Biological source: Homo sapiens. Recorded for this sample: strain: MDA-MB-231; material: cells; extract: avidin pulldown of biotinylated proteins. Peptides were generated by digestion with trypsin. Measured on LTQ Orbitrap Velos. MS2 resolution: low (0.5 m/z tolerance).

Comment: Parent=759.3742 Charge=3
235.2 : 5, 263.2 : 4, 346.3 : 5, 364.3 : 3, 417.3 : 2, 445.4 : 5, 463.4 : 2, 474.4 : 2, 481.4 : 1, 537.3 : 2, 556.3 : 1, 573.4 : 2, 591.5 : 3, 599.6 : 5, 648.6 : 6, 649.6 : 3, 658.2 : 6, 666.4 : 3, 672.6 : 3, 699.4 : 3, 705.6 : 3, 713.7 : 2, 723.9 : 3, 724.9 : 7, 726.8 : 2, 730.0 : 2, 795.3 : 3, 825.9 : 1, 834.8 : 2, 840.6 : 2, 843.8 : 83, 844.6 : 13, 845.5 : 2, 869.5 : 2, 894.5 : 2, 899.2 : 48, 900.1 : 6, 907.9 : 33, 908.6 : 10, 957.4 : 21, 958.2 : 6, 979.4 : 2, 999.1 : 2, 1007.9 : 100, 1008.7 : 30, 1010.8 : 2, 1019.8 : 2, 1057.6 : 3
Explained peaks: y14 2+ (843.8) | y15 2+ +Q (907.9) | y16 2+ +V (957.4) | y17 2+ +T (1007.9) | b2 +YV (263.2) | b3 +T (364.3) | b5 +VQ (591.5) | b16 2+ (899.2) | b3-H2O (346.3) | b4-H2O (445.4) | b5-H2O (573.4) | a2 (235.2)
Candidates:
#1 YVTVQPYTSQSKDEIGFE[Carbamidomethyl]K (0.15)
#2 YVTVQPYTSQSKDE[Carbamidomethyl]IGFEK (0.10)
#3 YVTVQPYTSQSKD[Carbamidomethyl]EIGFEK (0.10)
#4 something unlisted (0.65)